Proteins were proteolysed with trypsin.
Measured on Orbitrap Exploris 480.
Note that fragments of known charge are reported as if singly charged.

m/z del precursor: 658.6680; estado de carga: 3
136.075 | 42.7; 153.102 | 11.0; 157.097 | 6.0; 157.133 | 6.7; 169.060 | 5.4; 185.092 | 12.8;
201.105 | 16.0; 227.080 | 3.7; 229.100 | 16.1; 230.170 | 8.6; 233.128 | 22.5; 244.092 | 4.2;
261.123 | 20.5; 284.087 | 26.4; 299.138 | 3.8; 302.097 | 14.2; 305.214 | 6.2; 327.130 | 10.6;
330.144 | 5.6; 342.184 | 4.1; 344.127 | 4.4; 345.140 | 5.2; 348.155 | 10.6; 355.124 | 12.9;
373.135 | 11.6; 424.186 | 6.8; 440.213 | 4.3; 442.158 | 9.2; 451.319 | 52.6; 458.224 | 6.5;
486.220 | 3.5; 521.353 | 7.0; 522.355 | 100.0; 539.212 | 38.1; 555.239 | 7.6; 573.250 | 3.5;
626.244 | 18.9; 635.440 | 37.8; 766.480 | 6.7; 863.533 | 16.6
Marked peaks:
mz,ion
451.319,y1 +K[TMTpro]
522.355,y2 +A
635.440,y3 +I
766.480,y4 +M
863.533,y5 +P
302.097,b3 +EGD
373.135,b4 +A
486.220,b5 +I
573.250,b6 +S
169.060,b2-H2O
284.087,b3-H2O
355.124,b4-H2O
555.239,b6-H2O
345.140,a4
458.224,a5
157.097,internal SP-CO
185.092,internal SP
201.105,internal PM-CO
229.100,internal PM
233.128,internal PY-CO
244.092,internal GDA
261.123,internal PY
330.144,internal SPY-H2O
342.184,internal PMI
344.127,internal DPM
348.155,internal SPY
424.186,internal PYY
442.158,internal YYD
539.212,internal PYYD
136.075,immonium Y
305.214,whole tag
Top hit: EGDAISPYYDPMIAK[TMTpro]
P(correct): 0.99
Formula: C83[13C]7H137N17[15N]2O28S | Calculated monoisotopic mass: 1972.9777 Da | Precursor error: +2.3 ppm | Matched intensity: 88% | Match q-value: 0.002 | Precursor neutral mass: 1972.982 Da | Residues whose order the peaks leave open: E1-D3, P7-D10